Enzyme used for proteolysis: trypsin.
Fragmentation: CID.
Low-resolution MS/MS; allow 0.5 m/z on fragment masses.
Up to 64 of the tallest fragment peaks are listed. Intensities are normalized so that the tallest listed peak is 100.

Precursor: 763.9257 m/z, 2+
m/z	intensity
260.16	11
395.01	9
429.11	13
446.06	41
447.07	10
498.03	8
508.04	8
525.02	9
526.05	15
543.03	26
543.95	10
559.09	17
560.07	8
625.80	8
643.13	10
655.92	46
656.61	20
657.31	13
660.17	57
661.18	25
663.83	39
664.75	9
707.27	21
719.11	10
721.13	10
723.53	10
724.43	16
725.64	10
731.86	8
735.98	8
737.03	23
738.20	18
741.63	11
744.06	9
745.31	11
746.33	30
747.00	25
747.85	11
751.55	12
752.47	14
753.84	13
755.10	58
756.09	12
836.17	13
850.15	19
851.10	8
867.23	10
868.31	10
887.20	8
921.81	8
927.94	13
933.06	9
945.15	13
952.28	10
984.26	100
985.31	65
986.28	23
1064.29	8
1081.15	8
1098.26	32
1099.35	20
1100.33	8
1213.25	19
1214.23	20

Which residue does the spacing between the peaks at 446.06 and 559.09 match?
gap=113.03; residue=leucine or isoleucine (L/I); residue mass=113.08

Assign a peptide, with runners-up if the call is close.
LSIDNPNITIGELK (almost certain, 99%)

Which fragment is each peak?
* 429.11 = b4
* 446.06 = y4
* 447.07 = y4 isotope
* 525.02 = b5-H2O
* 526.05 = b5-NH3
* 543.03 = b5
* 543.95 = b5 isotope
* 559.09 = y5
* 560.07 = y5 isotope
* 643.13 = y6-NH3
* 660.17 = y6
* 661.18 = y6 isotope
* 663.83 = y12^2
* 707.27 = y13^2
* 737.03 = b7-NH3
* 755.10 = parent-H2O^2
* 850.15 = b8-NH3
* 851.10 = b8-NH3 isotope
* 867.23 = b8
* 887.20 = y8
* 984.26 = y9
* 985.31 = y9 isotope
* 1064.29 = b10-NH3
* 1098.26 = y10
* 1099.35 = y10 isotope

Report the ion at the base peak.
The peak at m/z 984.26 belongs to y9, i.e. the last 9 residues (PNITIGELK), charge 1+.

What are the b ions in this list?
b4, b5 and b8.

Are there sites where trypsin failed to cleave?
Missed cleavages: none.

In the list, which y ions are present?
y4, y5, y6, y8, y9, y10, y12 and y13.